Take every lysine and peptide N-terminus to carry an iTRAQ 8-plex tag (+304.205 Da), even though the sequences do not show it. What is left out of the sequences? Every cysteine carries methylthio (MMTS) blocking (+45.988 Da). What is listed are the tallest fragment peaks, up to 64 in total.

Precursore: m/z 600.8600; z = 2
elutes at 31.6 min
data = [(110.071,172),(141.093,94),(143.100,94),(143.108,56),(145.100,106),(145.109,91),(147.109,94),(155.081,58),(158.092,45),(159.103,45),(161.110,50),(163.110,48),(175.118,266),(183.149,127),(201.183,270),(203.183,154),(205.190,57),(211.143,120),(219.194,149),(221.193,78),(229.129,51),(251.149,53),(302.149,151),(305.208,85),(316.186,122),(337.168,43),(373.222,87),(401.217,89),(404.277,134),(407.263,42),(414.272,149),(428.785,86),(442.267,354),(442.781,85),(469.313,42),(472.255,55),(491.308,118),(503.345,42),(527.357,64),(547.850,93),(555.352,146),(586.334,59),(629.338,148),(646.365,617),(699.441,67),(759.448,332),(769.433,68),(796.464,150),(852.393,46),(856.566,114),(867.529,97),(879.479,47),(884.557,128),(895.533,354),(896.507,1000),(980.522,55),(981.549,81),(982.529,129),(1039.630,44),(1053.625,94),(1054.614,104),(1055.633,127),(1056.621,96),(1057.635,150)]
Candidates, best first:
#1 HLPGFVAR (likely)
Peak labels:
110.071  imm H
158.092  y(1)-NH3
175.118  y(1)
229.129  y(2)-NH3
302.149  internal PGF
401.217  internal PGFV
414.272  a(1)
442.267  b(1)
472.255  internal PGFVA
527.357  a(2)
555.352  b(2)
629.338  y(6)-NH3
646.365  y(6)
759.448  y(7)

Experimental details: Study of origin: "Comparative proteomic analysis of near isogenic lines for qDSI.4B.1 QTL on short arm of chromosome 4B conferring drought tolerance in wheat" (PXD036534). The sample was obtained from Triticum aestivum. Flag leaf protein extracted in SDS buffer, chloroform/methanol precipitated, trypsin digested, reduced/alkylated (TCEP/MMTS), iTRAQ 8-plex labelled and pooled; high-pH C18 fractionation into 12 fractions; nanoLC C18 on Q Exactive HF, data-dependent MS/MS. The sample: strain: near-isogenic line pair qDSI.4B.1-8; material: flag leaf; time: 7 days after anthesis; fraction: 8. enzyme=trypsin. The instrument in this experiment was Q Exactive HF.